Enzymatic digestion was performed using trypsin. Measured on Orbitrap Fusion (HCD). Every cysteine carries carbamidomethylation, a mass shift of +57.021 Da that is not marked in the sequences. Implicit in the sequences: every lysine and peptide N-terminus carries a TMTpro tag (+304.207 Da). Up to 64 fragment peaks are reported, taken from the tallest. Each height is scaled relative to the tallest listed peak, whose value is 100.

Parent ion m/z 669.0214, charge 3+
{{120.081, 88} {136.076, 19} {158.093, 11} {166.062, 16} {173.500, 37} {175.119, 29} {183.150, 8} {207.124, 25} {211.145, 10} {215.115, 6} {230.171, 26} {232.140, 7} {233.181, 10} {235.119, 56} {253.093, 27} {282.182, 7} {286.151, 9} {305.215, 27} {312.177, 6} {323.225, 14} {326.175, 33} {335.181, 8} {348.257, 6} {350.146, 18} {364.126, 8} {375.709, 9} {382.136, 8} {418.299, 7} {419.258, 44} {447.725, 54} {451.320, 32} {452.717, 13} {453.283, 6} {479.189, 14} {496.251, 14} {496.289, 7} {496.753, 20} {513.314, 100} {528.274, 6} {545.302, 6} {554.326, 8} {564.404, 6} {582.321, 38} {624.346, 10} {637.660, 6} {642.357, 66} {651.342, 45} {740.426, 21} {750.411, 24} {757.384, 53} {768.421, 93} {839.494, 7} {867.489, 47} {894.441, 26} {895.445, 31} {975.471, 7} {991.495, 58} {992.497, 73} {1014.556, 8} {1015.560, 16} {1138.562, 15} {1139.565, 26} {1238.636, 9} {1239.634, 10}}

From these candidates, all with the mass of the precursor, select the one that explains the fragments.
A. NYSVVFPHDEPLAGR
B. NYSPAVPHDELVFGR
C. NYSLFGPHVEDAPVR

(A)
Matched b and y ions stand at 15 for A, 5 for B and 3 for C.

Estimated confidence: near certain, 99%
Annotated peaks:
  120.081 immonium F
  136.076 immonium Y
  158.093 y1-NH3
  175.119 y1
  183.150 internal PL-CO
  207.124 internal PH-CO
  211.145 internal PL
  215.115 y2-NH3
  232.140 y2
  235.119 internal PH
  253.093 internal HD
  282.182 internal PLA
  286.151 y3-NH3
  305.215 whole tag
  350.146 internal PHD
  364.126 internal HDE-H2O
  382.136 internal HDE
  419.258 b1
  447.725 y8++
  479.189 internal PHDE
  496.251 y9++
  496.289 y5-NH3
  513.314 y5
  554.326 a2
  582.321 b2
  624.346 y6-H2O
  642.357 y6
  651.342 b3-H2O
  740.426 a4
  750.411 b4-H2O
  757.384 y7
  768.421 b4
  839.494 a5
  867.489 b5
  894.441 y8
  991.495 y9
  1014.556 b6
  1138.562 y10